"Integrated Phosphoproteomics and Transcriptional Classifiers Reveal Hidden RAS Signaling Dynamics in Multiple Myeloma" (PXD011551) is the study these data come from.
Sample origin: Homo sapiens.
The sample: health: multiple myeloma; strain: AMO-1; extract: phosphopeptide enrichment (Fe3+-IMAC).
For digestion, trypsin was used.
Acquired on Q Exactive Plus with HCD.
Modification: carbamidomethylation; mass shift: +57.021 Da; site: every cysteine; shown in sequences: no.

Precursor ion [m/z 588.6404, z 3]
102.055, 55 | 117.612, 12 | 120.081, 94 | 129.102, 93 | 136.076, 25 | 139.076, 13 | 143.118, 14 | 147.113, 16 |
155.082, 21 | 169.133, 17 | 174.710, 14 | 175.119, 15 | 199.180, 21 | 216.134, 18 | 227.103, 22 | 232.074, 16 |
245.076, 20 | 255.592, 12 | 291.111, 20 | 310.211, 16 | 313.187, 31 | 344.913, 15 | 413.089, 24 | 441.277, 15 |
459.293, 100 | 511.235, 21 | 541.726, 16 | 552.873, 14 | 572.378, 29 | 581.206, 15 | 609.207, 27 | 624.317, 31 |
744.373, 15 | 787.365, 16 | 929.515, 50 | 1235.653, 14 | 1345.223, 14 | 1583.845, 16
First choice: CAT[Phospho]PVIIDEILPSKK
Chance of being right: 99%
PTMs: phosphorylation on T3; Molecular formula: C75H131N18O26PS; Calculated monoisotopic mass: 1762.8940 Da; Mass error: +3.0 ppm; Share of listed intensity explained: 53%; Cleavages seen: 7 of 14; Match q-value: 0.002; Organism: Homo sapiens
Labelled peaks: y4 = 459.29, y1-18 = 129.10, immonium E = 102.06, y8 = 929.52, int PSK = 313.19, b6-98 = 624.32, y5 = 572.38, b5 = 609.21, b3 = 413.09, b5-98 = 511.24, int PVI = 310.21, b2 = 232.07, y1 = 147.11, y4-18 = 441.28